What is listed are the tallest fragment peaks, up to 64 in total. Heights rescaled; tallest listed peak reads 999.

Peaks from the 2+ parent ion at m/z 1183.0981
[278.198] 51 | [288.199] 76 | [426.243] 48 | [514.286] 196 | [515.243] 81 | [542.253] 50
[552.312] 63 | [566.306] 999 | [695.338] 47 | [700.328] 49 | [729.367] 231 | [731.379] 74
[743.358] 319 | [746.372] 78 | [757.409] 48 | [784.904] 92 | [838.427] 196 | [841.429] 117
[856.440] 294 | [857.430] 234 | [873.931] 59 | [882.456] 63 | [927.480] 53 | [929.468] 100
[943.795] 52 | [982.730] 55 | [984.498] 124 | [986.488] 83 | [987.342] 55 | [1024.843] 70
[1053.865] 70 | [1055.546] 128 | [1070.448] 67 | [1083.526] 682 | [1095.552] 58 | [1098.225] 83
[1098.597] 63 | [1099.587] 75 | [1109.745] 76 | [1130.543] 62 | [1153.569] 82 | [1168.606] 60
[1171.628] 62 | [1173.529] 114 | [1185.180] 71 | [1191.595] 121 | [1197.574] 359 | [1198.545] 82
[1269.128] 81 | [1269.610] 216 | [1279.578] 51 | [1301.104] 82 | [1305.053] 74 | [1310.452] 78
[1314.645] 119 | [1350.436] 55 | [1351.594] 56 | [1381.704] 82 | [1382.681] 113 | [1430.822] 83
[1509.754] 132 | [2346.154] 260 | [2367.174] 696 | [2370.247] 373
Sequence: IDITANDIQLANPEQYPFFR
How sure: 0.99
Mods: none
Error: +2.8 ppm
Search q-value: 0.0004
Protein match: Protein disulfide-isomerase-like protein of the testis (Pdilt, Q9DAN1)
Protein positions: 442-461
Organism: Mus musculus
Precursor neutral mass: 2364.182 Da
Order not fixed by the main ion series: I1-A5, N6-D7, L10-A11, P17-R20
Identified fragments: 514.286 b5, 566.306 y4, 729.367 y5, 743.358 b7, 746.372 y12-H2O(2+), 838.427 b8-H2O, 856.440 b8, 857.430 y6, 984.498 b9, 986.488 y7, 1083.526 y8, 1168.606 b11, 1197.574 y9, 1381.704 y11, 1509.754 y12

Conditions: Sample source (organism): Mus musculus. The digestion used trypsin. What were the spectra measured on? timsTOF Pro. Processing: isotope clusters collapsed and converted to charge 1; other peaks left as measured.